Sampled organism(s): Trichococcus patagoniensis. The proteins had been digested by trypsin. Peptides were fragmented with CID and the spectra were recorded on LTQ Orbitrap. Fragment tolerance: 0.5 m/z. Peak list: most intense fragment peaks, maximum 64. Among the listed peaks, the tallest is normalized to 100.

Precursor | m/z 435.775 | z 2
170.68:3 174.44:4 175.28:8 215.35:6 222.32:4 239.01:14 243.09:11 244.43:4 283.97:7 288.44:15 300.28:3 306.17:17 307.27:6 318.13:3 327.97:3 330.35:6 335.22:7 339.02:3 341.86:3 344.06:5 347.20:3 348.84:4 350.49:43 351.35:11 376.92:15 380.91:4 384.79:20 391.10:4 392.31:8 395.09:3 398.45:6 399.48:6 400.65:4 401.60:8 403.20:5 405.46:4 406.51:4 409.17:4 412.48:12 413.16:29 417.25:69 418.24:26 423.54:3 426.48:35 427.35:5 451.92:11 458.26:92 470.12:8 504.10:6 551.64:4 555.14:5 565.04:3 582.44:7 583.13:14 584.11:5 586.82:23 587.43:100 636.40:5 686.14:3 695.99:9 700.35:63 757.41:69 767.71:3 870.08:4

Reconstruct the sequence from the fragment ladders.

The precursor, m/z 435.775 with charge state 2+, has neutral mass 869.535 Da.

y series, C-terminal end first, starting from the mass of water plus a proton (19.018):
y1 175.28: +156.26 = R
y2 288.44: +113.16 = L/I
y4 458.26: +169.82 = a gap that may be A + V, or G + L/I (this step gives no order)
y5 587.43: +129.17 = E
y6 700.35: +112.92 = L/I
y7 757.41: +57.06 = G
From the last y ion to the whole peptide (MH+): 113.13 = L/I

b series, read from the N-terminus, beginning at a proton (1.007):
b 413.16: +412.15 = a stretch that the mass alone does not identify
b 470.12: +56.96 = G
b 583.13: +113.01 = L/I
Going from the last b ion to the whole peptide (MH+ minus water): 269.40 = a gap that may be L/I + R (this step gives no order)

Assigned peptide IGIEGIIR, theoretical mass 869.533 Da. The steps do not tell L from I, so the letters chosen there are not shown by the ladders.

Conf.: 99%
Peak labels:
587.43: y5
458.26: y4
757.41: y7
700.35: y6
350.49: y6^2+
426.48: p-18^2+
413.16: b4
288.44: y2
583.13: b6
175.28: y1
470.12: b5
584.11: b6 iso1